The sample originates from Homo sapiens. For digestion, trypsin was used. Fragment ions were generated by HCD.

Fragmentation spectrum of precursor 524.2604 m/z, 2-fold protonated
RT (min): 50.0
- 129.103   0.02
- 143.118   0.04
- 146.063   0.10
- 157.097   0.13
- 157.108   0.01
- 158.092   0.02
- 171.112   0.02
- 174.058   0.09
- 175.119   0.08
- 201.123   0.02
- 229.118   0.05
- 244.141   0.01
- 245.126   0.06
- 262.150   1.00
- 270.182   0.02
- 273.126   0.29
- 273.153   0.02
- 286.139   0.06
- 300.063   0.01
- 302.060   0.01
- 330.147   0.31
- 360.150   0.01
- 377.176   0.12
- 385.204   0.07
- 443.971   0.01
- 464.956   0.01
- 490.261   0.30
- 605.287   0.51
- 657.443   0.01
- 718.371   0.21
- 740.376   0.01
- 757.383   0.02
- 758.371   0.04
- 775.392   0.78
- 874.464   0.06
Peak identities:
- 175.119: y1 +R
- 262.150: y2 +S
- 377.176: y3 +D
- 490.261: y4 +I
- 605.287: y5 +D
- 718.371: y6 +L
- 775.392: y7 +G
- 874.464: y8 +V
- 174.058: b1 +(+42.01)-M
- 273.126: b2 +V
- 330.147: b3 +G
- 157.108: y1-18
- 158.092: y1-17
- 244.141: y2-18
- 245.126: y2-17
- 360.150: y3-17
- 757.383: y7-18
- 758.371: y7-17
- 146.063: a1
- 129.103: int. VG-28
- 143.118: int. GL-28
- 157.097: int. VG
- 171.112: int. GL
- 201.123: int. LD-28
- 229.118: int. LD
- 270.182: int. VGL
- 286.139: int. GLD
- 385.204: int. VGLD
Putative peptide: (+42.01)-MVGLDIDSR
Assignment confidence: 0.99
Lower-ranked matches: none
Mods: acetylation on the N-terminus
Formula: C43H74N12O16S
Precursor mass error: -0.4 ppm
Explained intensity: 98%
Backbone bonds with an ion: 8 of 8
Organism: Homo sapiens
Neutral mass: 1046.506 Da
Order taken from the database: none